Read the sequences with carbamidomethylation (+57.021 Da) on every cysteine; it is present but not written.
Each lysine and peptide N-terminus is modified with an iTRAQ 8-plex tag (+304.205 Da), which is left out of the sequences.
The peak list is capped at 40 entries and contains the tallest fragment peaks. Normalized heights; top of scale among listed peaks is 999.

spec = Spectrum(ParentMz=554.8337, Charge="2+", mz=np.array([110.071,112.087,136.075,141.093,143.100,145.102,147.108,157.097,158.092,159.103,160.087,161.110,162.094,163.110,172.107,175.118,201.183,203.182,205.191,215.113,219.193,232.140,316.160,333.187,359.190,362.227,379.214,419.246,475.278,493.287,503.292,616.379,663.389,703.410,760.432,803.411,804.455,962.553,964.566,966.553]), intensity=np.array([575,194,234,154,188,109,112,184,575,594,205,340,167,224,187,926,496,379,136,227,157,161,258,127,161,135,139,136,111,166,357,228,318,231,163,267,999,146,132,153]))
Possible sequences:
1. TSIGITGR	near certain
Modifications: only the fixed ones; Molecular formula: C40[13C]7H85N14[15N]O15; Calculated monoisotopic mass: 1107.6555 Da; Mass error: -2.4 ppm; Residues whose order the peaks leave open: none
Labelled peaks: 112.087 = imm(R-NH3), 158.092 = y(1)-NH3, 175.118 = y(1), 215.113 = y(2)-NH3, 232.140 = y(2), 316.160 = y(3)-NH3, 333.187 = y(3), 475.278 = b(2)-H2O, 493.287 = b(2), 503.292 = y(5), 616.379 = y(6), 663.389 = b(4), 703.410 = y(7)

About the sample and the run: The sample comes from Phaeodactylum tricornutum. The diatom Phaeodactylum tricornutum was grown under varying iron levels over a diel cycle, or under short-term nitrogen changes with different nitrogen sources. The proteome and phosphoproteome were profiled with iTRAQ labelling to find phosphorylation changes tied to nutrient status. Sample details: material: cells; fraction: fraction 2. Acquisition was done on LTQ Orbitrap Velos.